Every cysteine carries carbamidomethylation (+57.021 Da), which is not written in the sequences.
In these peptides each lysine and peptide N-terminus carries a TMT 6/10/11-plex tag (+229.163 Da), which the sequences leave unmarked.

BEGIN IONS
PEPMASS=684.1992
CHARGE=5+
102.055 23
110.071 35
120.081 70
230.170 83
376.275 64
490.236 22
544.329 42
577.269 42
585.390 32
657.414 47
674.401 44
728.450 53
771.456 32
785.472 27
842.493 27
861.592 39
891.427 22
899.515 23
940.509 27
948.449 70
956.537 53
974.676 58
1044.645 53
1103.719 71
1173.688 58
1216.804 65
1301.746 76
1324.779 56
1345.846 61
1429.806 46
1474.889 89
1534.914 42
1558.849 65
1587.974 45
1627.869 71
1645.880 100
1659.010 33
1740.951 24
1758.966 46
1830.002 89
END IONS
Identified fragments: y1 (376.275), y3 (861.592), y4 (974.676), y5 (1103.719), y6 (1216.804), y7 (1345.846), y8 (1474.889), y9 (1587.974), y10 (1659.010), b5 (1044.645), b6 (1173.688), b7 (1301.746), b8 (1429.806), b9 (1558.849), b10 (1645.880), b11 (1758.966), b12 (1830.002), b10-18 (1627.869), b11-18 (1740.951), int(ELQK) (728.450), imm(E) (102.055), intact tag (230.170)
Plausible peptides:
- ISQEKEQQESLALEELELQKK - confident, 99%
Modified residues: only the fixed ones
Elemental formula: C139[13C]16H262N32[15N]4O48
Monoisotopic mass: 3415.9585 Da
Backbone bonds with an ion: 15 of 20
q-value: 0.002
Protein match: Golgin subfamily A member 4 (GOLGA4, Q13439)
Position in protein: 525-545
Taxon: Homo sapiens

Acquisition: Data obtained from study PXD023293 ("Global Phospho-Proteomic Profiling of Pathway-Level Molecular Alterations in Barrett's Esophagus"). Sample organism: Homo sapiens. Conditions of this sample: material: esophageal biopsy; multiplexed: Barrett's esophagus, paired adjacent normal and non-Barrett's control biopsies. Digestion enzyme: trypsin. Acquisition was done on Q Exactive HF-X. Fragment peaks have been charge-reduced to 1+ wherever their charge could be determined.